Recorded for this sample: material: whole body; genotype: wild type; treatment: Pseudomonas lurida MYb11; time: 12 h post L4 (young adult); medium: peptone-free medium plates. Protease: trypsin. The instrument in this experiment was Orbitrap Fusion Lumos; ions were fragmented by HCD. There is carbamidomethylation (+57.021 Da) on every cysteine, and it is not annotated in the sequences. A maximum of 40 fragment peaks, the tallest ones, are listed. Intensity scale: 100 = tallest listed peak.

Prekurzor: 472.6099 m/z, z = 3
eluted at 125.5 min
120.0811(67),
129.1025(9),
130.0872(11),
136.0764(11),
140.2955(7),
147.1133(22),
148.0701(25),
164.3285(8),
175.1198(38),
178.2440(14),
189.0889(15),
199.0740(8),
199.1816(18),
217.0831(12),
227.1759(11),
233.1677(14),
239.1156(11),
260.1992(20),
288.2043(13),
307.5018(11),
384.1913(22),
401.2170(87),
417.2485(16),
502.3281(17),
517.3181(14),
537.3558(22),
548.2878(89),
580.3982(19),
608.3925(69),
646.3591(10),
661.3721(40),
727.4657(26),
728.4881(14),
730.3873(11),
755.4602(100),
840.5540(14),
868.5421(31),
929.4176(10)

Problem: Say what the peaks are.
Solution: 755.4602 -> b7, 548.2878 -> y4, 401.2170 -> y3, 608.3925 -> b6, 120.0811 -> Imm-F, 661.3721 -> y5, 175.1198 -> y1, 868.5421 -> b8, 727.4657 -> a7, 537.3558 -> b5, 384.1913 -> y3-NH3, 580.3982 -> a6, 840.5540 -> a8

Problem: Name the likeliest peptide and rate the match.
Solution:
  LRPVAAFLFPER (99%)

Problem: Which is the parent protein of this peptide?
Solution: PRotein arginine MethylTransferase (prmt-9, O02325), residues 643 to 654.

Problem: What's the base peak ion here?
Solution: Peak m/z 755.4602 -> b7: the first 7 residues (LRPVAAF), charge 1+.